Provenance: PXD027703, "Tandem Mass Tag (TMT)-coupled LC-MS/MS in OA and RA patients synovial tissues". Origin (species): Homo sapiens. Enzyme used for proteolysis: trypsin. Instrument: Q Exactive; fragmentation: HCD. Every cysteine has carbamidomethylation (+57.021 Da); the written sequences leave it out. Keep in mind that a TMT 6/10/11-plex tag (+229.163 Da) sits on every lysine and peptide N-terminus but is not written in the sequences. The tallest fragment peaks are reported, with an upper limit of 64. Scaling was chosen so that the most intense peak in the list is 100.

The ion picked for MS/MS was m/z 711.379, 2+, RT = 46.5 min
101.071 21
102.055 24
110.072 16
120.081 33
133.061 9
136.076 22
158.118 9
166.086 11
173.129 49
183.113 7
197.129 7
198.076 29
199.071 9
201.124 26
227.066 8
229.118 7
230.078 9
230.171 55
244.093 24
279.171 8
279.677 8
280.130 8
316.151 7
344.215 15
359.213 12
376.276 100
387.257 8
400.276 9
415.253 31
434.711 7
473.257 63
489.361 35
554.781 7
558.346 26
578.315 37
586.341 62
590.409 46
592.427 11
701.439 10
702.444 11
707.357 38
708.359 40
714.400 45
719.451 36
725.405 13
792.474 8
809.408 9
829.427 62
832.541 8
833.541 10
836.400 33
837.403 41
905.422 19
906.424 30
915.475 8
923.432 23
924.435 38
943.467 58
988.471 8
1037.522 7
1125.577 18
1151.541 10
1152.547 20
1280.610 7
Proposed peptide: ENIQVGM[Oxidation]MVR (weak, 50%); else ENIQVGMM[Oxidation]VR (weak, 40%)
Protein's organism: Homo sapiens
Fragment matches for the first candidate: 101.071 (immonium Q) | 102.055 (immonium E) | 230.171 (tag ion) | 359.213 (b1) | 473.257 (b2) | 558.346 (a3) | 586.341 (b3) | 708.359 (y6) | 714.400 (b4)